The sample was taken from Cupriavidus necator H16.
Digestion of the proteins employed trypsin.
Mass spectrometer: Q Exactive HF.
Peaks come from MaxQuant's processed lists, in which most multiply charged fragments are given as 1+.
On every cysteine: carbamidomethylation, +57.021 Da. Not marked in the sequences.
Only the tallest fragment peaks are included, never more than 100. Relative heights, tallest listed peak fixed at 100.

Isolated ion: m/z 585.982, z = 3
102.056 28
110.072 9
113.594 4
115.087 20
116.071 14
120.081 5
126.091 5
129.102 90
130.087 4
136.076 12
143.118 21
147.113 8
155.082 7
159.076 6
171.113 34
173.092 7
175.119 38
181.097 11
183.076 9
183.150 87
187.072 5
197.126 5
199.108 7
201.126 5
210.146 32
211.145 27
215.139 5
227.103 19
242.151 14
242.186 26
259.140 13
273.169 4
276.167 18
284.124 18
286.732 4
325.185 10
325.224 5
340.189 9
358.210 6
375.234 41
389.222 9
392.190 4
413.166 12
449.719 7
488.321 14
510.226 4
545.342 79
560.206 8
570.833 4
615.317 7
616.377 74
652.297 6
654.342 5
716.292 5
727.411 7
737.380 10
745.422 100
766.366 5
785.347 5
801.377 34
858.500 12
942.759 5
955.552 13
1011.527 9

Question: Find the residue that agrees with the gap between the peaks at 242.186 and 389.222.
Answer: They sit 147.036 apart, and that matches methionine (M) with oxidation (residue mass 147.035).

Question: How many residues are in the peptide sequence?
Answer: Residues: 16.

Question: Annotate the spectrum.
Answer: y7 = 745.422, int(PI-28) = 183.150, y5 = 545.342, y6 = 616.377, y3 = 375.234, y1 = 175.119, b7 = 801.377, int(GI) = 171.113, E immonium = 102.056, int(PI) = 211.145, b2 = 242.186, int(GI-28) = 143.118, int(PE) = 227.103, int(PEG) = 284.124, y2 = 276.167, y4 = 488.321, int(AGI) = 242.151, y2-17 = 259.140, y9 = 955.552, int(PEGE) = 413.166, y8 = 858.500, b7-64 = 737.380, b3 = 389.222, b9 = 1011.527, int(EPI) = 340.189, int(PE-28) = 199.108, y7-18 = 727.411, b8(2+) = 449.719, b5 = 615.317, y3-17 = 358.210, int(EG-28) = 159.076, b3-64 = 325.224, int(EG) = 187.072, b7-18(2+) = 392.190, y5(2+) = 273.169

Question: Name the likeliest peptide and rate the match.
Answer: LKM[Oxidation]PEGEPIEAGIVTR [high, 99%]

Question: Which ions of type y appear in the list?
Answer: y1, y2, y3, y4, y5, y6, y7, y8 and y9.

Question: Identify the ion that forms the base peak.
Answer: The ion y7 gives the peak at m/z 745.422; it corresponds to the last 7 residues (EAGIVTR), charge 1+.

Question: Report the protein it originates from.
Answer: Protein translocase subunit SecA (secA, Q0K6N3), residues 620 to 635.